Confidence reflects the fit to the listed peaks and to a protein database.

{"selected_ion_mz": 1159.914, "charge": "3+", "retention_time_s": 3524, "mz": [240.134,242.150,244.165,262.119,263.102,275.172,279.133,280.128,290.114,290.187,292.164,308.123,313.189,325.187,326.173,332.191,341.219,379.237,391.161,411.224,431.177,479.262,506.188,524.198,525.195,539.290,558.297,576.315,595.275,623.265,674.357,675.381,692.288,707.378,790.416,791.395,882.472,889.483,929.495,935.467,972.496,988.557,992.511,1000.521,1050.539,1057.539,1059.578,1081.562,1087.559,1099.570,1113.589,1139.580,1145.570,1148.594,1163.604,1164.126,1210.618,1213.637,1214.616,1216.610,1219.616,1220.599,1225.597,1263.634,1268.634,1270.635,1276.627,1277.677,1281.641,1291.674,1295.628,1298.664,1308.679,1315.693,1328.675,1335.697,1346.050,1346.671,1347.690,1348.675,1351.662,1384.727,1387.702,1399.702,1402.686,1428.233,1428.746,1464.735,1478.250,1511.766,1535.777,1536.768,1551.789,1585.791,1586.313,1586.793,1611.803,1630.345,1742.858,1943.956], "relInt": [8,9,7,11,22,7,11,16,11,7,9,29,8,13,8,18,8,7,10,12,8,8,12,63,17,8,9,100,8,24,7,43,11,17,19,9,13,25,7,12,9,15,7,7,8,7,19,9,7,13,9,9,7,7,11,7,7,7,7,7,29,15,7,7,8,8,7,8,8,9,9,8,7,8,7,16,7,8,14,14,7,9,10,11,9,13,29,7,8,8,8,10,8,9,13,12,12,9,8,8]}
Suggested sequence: (cam)-YSTDVSVDEVKALASLMTYKC(cam)AVVDVPFGGAK (confidence 0.70)
Neutral mass: 3476.720 Da
Marked peaks: y6 = 576.315, b4 = 524.198, y7 = 675.381, y27²⁺ 13C = 1428.746, b2 = 308.123, y12 = 1219.616, y9 = 889.483, b5 = 623.265, y8 = 790.416, y11 = 1059.578, y4 = 332.191, a2 = 280.128, y10 = 988.557, y13 = 1347.690, y21²⁺ = 1099.570, y27²⁺ = 1428.233, VDVP internal = 411.224, b4-H2O = 506.188, y15 = 1611.803, b2-H2O = 290.114, FGG internal = 262.119, b6-H2O = 692.288, y22²⁺ = 1163.604, b3-H2O = 391.161, b14 13C = 1536.768, YK internal = 292.164, y30²⁺ = 1585.791, y26²⁺ = 1384.727, a5 = 595.275, y16 = 1742.858, y24²⁺ = 1277.677, b14 = 1535.777, SVDE internal = 431.177, y5²⁺ = 240.134, y5 = 479.262, b13 = 1464.735, y3 = 275.172, b12 = 1351.662, y13²⁺ = 674.357, y30³⁺ = 1057.539

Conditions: Experimental condition: material: liver. The protease used was trypsin. The method of fragmentation was HCD.